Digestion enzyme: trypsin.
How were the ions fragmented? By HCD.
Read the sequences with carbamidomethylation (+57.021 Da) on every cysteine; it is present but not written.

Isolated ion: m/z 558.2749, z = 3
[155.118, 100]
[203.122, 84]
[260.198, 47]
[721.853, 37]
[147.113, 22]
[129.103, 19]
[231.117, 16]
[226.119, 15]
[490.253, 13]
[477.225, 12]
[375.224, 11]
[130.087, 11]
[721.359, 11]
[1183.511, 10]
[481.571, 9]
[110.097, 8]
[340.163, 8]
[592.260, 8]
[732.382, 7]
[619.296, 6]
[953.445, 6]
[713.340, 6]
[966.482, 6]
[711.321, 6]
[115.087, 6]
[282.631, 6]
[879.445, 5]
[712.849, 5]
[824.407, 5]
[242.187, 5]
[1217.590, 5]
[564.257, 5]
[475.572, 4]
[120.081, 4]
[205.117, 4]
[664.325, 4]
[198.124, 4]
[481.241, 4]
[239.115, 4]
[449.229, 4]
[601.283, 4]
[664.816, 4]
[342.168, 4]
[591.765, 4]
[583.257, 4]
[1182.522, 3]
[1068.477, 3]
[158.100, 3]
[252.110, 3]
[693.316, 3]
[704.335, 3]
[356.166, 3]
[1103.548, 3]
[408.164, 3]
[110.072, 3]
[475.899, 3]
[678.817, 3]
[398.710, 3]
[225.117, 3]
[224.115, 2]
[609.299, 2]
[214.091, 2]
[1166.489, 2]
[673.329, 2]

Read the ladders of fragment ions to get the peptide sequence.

Given a precursor m/z of 558.2749 and a charge of 3+, the neutral mass equals 1671.803 Da.

The y-ion series, read from the C-terminus, with a start of 19.018 (water plus a proton):
y1 147.113: +128.095 = K
y2 260.198: +113.085 = L/I
y3 375.224: +115.026 = D
y4 490.253: +115.029 = a mass that would fit D
y5 619.296: +129.043 = E
y6 732.382: +113.086 = L/I
y7 879.445: +147.063 = F
y8 966.482: +87.037 = S
y9 1103.548: +137.066 = H
y10 1217.590: +114.042 = N
Gap between the last y ion and the whole peptide (MH+): 455.22 = residues not identified by this step

Putting the steps together: [455.22]NHSFLE[115.029]DLK. This is not a full sequence. Any L could be I.

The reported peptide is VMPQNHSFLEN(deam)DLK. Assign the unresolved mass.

455.22 = VMPQ (calculated 455.220)
115.029 = N(deam) (calculated 115.027)
Calculated mass 1671.793 Da; observed 1671.803 Da.

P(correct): 0.99
Annotation: H immonium = 110.072, F immonium = 120.081, y1-H2O = 129.103, y1-NH3 = 130.087, y1 = 147.113, int. PQ-CO = 198.124, a2 = 203.122, int. NH-CO = 224.115, int. PQ = 226.119, b2 = 231.117, y2-H2O = 242.187, int. NH = 252.110, y2 = 260.198, int. PQN = 340.163, y3 = 375.224, int. PQNH = 477.225, y12+++ = 481.571, y4 = 490.253, int. PQNHS = 564.257, y5-H2O = 601.283, y10++ = 609.299, y5 = 619.296, y11-H2O++ = 664.325, y11-NH3++ = 664.816, y11++ = 673.329, int. PQNHSF = 711.321, y12-H2O++ = 712.849, y12-NH3++ = 713.340, y12++ = 721.853, y6 = 732.382, y7 = 879.445, y8 = 966.482, y9 = 1103.548, y10 = 1217.590